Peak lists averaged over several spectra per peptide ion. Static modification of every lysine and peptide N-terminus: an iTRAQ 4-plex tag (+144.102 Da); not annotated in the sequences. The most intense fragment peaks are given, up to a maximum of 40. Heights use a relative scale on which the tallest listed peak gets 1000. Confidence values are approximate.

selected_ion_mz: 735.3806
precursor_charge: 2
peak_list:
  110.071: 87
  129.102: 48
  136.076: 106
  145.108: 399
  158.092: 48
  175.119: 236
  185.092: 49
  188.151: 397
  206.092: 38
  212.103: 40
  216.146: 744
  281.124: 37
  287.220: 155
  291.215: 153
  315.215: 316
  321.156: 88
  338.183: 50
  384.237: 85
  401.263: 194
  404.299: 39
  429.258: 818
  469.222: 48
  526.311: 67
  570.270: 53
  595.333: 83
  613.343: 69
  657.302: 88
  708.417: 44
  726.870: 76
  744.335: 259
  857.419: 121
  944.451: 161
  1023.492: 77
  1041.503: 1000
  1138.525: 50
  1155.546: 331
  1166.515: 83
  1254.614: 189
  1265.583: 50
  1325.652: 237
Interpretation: AVNPSISSTMYR
Est. probability: 99%
Modified residues: only the fixed ones; Share of listed intensity explained: 88%; Residues whose order the peaks leave open: none
Matched peaks: 1041.503 (y9); 429.258 (b3); 216.146 (b1); 145.108 (tag ion); 188.151 (a1); 1155.546 (y10); 315.215 (b2); 744.335 (y6); 175.119 (y1); 401.263 (a3); 1254.614 (y11); 944.451 (y8); 287.220 (a2); 857.419 (y7); 136.076 (Y immonium); 321.156 (y2-NH3); 657.302 (y5); 595.333 (b5-H2O); 1023.492 (y9-H2O); 726.870 (precursor-NH3^2+); 613.343 (b5); 526.311 (b4); 570.270 (y4); 1138.525 (y10-NH3); 338.183 (y2); 185.092 (internal-PS); 158.092 (y1-NH3); 469.222 (y3); 708.417 (b6-H2O); 212.103 (internal-NP)

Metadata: Sample source (organism): Plasmodium falciparum. The fragments were produced by HCD.